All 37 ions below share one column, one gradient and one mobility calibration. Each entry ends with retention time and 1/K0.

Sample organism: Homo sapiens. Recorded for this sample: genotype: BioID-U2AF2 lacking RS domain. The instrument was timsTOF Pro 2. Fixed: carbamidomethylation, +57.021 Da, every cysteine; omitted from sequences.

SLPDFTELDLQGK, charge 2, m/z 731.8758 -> 1/K0 1.022, RT 79.8 min
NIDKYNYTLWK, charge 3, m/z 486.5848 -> 1/K0 0.838, RT 59.0 min
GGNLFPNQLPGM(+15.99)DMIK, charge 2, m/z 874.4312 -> 1/K0 1.106, RT 78.1 min
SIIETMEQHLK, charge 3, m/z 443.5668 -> 1/K0 0.817, RT 66.4 min
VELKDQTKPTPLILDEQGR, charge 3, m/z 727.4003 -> 1/K0 0.948, RT 56.2 min
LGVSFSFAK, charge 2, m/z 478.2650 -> 1/K0 0.829, RT 68.0 min
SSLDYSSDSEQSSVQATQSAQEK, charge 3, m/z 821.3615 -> 1/K0 1.077, RT 45.7 min
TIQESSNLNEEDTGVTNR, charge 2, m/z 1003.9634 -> 1/K0 1.154, RT 45.2 min
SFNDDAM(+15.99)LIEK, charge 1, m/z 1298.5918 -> 1/K0 1.422, RT 56.0 min
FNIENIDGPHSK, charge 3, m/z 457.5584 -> 1/K0 0.786, RT 50.6 min
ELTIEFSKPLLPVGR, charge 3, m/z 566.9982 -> 1/K0 0.876, RT 80.9 min
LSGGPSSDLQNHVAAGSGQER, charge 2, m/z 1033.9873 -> 1/K0 1.185, RT 40.5 min
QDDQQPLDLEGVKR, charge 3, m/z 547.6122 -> 1/K0 0.871, RT 49.2 min
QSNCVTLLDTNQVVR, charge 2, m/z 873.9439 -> 1/K0 1.099, RT 63.7 min
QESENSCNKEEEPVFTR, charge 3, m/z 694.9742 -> 1/K0 0.915, RT 36.5 min
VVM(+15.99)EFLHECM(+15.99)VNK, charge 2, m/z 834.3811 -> 1/K0 1.118, RT 48.7 min
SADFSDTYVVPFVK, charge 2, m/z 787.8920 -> 1/K0 1.056, RT 81.5 min
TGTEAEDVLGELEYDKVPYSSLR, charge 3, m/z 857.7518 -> 1/K0 0.991, RT 84.3 min
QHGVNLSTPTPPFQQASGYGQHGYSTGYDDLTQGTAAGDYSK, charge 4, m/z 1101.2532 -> 1/K0 1.005, RT 70.7 min
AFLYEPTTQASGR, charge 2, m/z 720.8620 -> 1/K0 1.023, RT 56.5 min
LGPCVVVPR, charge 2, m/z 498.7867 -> 1/K0 0.847, RT 55.8 min
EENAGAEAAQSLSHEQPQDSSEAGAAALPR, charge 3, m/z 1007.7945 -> 1/K0 1.213, RT 58.5 min
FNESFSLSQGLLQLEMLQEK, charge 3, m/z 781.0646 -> 1/K0 0.954, RT 81.5 min
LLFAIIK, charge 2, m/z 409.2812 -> 1/K0 0.791, RT 77.6 min
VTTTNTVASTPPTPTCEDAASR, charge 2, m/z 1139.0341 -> 1/K0 1.222, RT 48.0 min
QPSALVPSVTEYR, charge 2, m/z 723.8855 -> 1/K0 1.045, RT 61.5 min
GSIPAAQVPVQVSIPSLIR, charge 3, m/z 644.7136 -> 1/K0 0.960, RT 90.9 min
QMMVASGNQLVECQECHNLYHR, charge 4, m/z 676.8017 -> 1/K0 0.940, RT 56.3 min
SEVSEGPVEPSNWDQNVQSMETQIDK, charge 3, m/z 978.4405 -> 1/K0 1.025, RT 78.6 min
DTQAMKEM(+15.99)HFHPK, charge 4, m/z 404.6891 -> 1/K0 0.733, RT 26.8 min
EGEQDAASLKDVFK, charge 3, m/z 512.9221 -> 1/K0 0.851, RT 57.5 min
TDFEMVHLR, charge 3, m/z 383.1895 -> 1/K0 0.765, RT 57.5 min
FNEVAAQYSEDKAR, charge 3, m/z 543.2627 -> 1/K0 0.880, RT 38.1 min
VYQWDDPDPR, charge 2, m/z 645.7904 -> 1/K0 0.985, RT 53.3 min
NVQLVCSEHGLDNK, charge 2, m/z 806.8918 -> 1/K0 1.117, RT 42.9 min
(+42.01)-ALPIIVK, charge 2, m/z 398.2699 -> 1/K0 0.776, RT 82.7 min
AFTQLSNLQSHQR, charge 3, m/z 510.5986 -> 1/K0 0.820, RT 45.0 min